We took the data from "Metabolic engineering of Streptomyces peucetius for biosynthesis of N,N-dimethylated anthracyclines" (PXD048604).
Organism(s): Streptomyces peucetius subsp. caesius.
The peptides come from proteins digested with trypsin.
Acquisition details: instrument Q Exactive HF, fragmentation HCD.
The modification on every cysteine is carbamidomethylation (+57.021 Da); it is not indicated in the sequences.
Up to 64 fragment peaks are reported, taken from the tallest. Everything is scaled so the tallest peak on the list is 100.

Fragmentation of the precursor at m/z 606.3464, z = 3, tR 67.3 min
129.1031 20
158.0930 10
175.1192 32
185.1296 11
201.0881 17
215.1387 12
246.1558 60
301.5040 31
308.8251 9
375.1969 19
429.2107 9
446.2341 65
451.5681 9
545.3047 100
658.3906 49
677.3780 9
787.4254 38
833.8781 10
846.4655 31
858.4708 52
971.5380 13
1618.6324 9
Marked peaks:
158.0930  y1-NH3
175.1192  y1
185.1296  internal-AL
201.0881  internal-AE
246.1558  y2
375.1969  y3
429.2107  y4-NH3
446.2341  y4
545.3047  y5
658.3906  y6
787.4254  y7
846.4655  b8
858.4708  y8
971.5380  y9
Putative peptide: GLKELSFALAEIVAEAR
Conf.: 99%
Modified residues: none
Chemical formula: C82H137N21O25
Error: +4.4 ppm
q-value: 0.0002
From protein: GTPase Obg (obgE, A0ABY6I544)
Location: 317-333
Taxon: Streptomyces peucetius
Measured neutral mass: 1816.017 Da